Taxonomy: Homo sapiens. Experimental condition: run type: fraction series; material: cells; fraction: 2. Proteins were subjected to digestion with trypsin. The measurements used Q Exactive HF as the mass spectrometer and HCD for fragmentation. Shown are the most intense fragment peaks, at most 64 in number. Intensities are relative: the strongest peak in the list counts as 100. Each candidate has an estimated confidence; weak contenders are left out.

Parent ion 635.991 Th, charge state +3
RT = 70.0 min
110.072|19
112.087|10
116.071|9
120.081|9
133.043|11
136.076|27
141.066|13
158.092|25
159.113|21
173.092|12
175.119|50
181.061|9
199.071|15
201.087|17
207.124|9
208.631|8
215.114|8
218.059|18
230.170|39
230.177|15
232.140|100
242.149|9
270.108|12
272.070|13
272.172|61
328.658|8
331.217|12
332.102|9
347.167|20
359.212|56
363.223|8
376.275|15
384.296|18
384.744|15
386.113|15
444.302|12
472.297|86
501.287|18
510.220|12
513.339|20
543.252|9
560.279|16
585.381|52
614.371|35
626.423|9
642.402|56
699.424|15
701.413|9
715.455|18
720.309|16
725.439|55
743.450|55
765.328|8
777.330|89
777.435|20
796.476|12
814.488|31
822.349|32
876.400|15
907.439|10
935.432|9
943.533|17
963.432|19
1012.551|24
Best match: [TMT6plex]-EILGTAQ[Deamidated]SVGC[Carbamidomethyl]NVDGR (prob. 99%)
Modifications: a TMT 6/10/11-plex tag on the N-terminus, deamidation on Q7 and carbamidomethylation on C11; Matched intensity: 65%; Protein's organism: Homo sapiens; Measured neutral mass: 1904.951 Da; Residues the ladder does not order: N12-V13
Peak annotations: {"immonium R-17": 112.09, "immonium C(cam)": 133.04, "y1-17": 158.09, "int(TA)": 173.09, "y1": 175.12, "int(AQ[Deamidated])": 201.09, "y2-17": 215.11, "int(GC[Carbamidomethyl])": 218.06, "tag ion": 230.17, "y2": 232.14, "a1": 331.22, "int(GC[Carbamidomethyl]N)": 332.10, "y3": 347.17, "b1": 359.21, "a2": 444.30, "b2": 472.30, "y5-17": 543.25, "y5": 560.28, "b3": 585.38, "b4": 642.40, "a5": 715.46, "y6": 720.31, "b5-18": 725.44, "b5": 743.45, "y7": 777.33, "b6-18": 796.48, "b6": 814.49, "y8": 876.40, "b7": 943.53, "y9": 963.43, "b8-18": 1012.55}